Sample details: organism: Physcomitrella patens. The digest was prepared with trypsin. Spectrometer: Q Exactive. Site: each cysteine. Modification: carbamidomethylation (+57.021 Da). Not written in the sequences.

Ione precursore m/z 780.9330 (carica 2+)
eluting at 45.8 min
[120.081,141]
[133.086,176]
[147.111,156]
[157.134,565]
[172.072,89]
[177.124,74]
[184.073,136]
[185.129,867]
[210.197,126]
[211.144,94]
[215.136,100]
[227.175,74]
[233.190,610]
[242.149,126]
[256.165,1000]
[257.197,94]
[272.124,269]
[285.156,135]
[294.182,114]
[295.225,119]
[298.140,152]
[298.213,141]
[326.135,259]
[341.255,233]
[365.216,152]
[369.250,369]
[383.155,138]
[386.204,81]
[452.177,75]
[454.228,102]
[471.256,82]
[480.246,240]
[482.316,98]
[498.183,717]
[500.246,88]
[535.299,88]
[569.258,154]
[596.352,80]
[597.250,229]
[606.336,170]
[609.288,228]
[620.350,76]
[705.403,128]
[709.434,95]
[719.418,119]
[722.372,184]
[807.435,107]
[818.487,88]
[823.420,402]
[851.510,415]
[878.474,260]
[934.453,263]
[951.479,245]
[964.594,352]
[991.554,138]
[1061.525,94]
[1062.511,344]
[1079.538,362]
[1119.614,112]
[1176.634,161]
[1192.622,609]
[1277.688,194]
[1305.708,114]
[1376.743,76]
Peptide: ALAILQQTIEDAFK [secure, 99%]
Mods: none; Elemental formula: C71H117N17O22; Explained intensity: 52%; Cleavages seen: 12 of 13
Annotated peaks: 120.081 is immonium F, 147.111 is y1, 157.134 is a2, 185.129 is b2, 227.175 is int IL, 242.149 is int LQ, 256.165 is b3, 294.182 is y2, 298.213 is int LAI, 341.255 is a4, 365.216 is y3, 369.250 is b4, 471.256 is int LQQT, 480.246 is y4, 609.288 is y5, 722.372 is y6, 823.420 is y7, 934.453 is y8-17, 951.479 is y8, 1061.525 is y9-18, 1062.511 is y9-17, 1079.538 is y9, 1192.622 is y10, 1305.708 is y11, 1376.743 is y12